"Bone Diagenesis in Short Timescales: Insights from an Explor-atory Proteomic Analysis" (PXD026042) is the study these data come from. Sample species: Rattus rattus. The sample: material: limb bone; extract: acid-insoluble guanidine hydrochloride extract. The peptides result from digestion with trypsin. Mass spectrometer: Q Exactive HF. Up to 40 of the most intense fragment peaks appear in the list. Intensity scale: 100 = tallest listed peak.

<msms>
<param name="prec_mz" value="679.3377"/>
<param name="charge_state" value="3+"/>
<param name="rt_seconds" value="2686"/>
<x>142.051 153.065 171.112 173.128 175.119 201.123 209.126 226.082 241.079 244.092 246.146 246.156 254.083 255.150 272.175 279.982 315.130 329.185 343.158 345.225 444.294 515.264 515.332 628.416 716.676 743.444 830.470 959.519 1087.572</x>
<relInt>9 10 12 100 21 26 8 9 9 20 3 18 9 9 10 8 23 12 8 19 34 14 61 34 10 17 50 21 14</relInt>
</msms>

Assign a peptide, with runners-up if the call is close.
TVQDALSSM[Oxidation]QESDIAVVAR (99%)

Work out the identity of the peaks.
171.112 -> internal AV, 173.128 -> a2, 175.119 -> y1, 201.123 -> b2, 244.092 -> internal QD, 246.156 -> y2, 315.130 -> internal QDA, 329.185 -> b3, 345.225 -> y3, 444.294 -> y4, 515.332 -> y5, 628.416 -> y6, 743.444 -> y7, 830.470 -> y8, 959.519 -> y9, 1087.572 -> y10